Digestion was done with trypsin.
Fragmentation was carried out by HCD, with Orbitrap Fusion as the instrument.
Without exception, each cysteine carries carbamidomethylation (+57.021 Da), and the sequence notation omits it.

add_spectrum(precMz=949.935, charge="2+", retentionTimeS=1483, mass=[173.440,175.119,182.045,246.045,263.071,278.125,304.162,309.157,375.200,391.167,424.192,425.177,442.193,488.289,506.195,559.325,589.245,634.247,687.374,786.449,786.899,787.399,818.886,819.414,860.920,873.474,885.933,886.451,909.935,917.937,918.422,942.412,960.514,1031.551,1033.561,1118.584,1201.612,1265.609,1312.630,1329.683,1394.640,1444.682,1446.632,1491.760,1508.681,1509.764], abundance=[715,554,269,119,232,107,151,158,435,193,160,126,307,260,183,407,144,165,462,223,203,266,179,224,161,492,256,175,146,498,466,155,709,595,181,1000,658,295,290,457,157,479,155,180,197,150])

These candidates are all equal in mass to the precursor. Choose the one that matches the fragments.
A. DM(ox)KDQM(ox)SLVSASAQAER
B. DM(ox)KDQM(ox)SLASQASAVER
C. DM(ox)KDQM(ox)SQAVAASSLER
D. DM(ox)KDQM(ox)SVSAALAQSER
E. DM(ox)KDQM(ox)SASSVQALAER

It's E: DM(ox)KDQM(ox)SASSVQALAER. Per candidate, the matched b and y ions number 12 for A, 11 for B, 11 for C, 11 for D and 18 for E.

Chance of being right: 99%
Explained peaks: 1118.584 -> y11, 960.514 -> y9, 1031.551 -> y10, 175.119 -> y1, 917.937 -> parent-CH4SO 2+, 873.474 -> y8, 687.374 -> y6, 1329.683 -> y13-CH4SO, 375.200 -> y3, 559.325 -> y5, 442.193 -> b4-CH4SO, 1265.609 -> y12, 488.289 -> y4, 263.071 -> b2, 786.449 -> y7, 1508.681 -> y14, 391.167 -> b3, 506.195 -> b4, 818.886 -> y15 2+, 634.247 -> b5, 304.162 -> y2